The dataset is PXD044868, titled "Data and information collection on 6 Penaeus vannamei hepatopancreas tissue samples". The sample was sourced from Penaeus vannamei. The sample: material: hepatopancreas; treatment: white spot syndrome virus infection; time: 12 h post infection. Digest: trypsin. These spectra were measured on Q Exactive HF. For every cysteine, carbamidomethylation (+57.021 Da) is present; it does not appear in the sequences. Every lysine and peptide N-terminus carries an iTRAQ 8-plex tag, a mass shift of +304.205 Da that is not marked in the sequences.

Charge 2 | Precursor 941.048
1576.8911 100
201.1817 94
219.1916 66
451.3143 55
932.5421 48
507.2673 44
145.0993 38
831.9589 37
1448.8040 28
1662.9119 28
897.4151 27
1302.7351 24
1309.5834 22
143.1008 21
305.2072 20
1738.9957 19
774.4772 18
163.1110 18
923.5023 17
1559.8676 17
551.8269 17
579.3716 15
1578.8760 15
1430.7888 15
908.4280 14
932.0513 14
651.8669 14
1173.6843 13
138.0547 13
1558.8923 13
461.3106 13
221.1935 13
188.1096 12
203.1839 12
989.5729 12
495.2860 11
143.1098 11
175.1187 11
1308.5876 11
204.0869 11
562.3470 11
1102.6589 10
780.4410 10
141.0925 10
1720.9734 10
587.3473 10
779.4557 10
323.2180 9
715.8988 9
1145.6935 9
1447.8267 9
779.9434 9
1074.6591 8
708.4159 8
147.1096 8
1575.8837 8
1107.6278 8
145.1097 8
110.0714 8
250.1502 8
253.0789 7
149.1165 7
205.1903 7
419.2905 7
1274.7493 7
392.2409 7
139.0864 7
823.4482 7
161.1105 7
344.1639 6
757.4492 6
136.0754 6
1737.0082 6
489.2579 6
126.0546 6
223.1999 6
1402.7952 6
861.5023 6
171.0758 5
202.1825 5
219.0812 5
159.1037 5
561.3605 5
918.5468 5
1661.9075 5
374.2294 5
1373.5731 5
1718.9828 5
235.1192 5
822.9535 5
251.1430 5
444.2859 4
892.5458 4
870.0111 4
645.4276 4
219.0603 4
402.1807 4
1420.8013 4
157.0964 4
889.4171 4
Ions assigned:
451.3143 → y1
461.3106 → b1
495.2860 → b6 2+
551.8269 → b7 2+
561.3605 → y2-H2O
562.3470 → y2-NH3
579.3716 → y2
587.3473 → b8 2+
645.4276 → b3
651.8669 → b9 2+
708.4159 → y3
715.8988 → b10 2+
757.4492 → b4-NH3
774.4772 → b4
779.4557 → y4
861.5023 → b5
892.5458 → y5
932.0513 → p-H2O 2+
932.5421 → p-NH3 2+
989.5729 → b6
1074.6591 → a7
1102.6589 → b7
1107.6278 → y7
1145.6935 → a8
1173.6843 → b8
1302.7351 → b9
1402.7952 → y10-H2O
1420.8013 → y10
1430.7888 → b10
Peptide call: RALESQLAEQK
Assignment confidence: 0.99
Other possibilities: none found
Calculated monoisotopic mass: 1880.0941 Da; Explained intensity: 28%; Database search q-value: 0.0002; Order not shown by the fragments: A2-L3